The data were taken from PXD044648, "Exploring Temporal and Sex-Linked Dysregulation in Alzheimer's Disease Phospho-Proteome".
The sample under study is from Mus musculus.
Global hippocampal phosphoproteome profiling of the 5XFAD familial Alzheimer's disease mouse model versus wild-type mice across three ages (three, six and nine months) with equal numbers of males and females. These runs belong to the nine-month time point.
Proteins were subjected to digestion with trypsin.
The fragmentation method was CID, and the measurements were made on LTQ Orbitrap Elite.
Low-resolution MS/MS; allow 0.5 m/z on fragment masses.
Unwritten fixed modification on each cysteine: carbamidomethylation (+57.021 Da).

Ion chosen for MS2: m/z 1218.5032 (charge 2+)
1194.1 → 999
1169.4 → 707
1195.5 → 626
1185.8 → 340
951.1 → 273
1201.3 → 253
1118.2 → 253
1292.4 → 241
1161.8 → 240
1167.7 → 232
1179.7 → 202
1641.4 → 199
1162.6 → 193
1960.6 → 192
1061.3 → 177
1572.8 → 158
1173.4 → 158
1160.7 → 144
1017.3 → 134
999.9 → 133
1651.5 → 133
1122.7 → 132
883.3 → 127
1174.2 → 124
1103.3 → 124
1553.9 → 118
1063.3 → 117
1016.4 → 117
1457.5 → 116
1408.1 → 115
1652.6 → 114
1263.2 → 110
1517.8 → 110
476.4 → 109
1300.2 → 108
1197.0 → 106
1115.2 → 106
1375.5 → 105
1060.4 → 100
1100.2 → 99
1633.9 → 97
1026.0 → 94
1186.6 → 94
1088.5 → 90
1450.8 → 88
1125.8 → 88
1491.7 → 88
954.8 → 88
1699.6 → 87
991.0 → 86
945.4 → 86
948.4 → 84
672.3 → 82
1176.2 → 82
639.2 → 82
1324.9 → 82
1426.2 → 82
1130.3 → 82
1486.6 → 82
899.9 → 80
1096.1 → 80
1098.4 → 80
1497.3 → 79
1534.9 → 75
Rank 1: (+42.01)-ASGDDSPIFEDDES(+79.97)PLYSLEK (90%)
Modified residues: acetylation on the N-terminus and phosphorylation on S14
Monoisotopic mass: 2434.9941 Da
Error: -0.9 ppm
Intensity explained: 23%
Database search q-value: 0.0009
Protein match: Fas apoptotic inhibitory molecule 1 (Faim, D3Z3C1)
Measured neutral mass: 2434.992 Da
Order taken from the database: S2-P7, F9-E10, D12-E13, S14-L16, S18-K21
Peak assignments: y4 (476.4) | y5 (639.2) | b7 (672.3) | y8 (1016.4) | b10 (1061.3) | y20^2 (1161.8) | parent-H3PO4^2 (1169.4) | b11 (1176.2) | y11 (1375.5) | y12-H2O (1486.6) | y13 (1651.5) | y13 isotope (1652.6) | b16-H3PO4 (1699.6) | b17 (1960.6)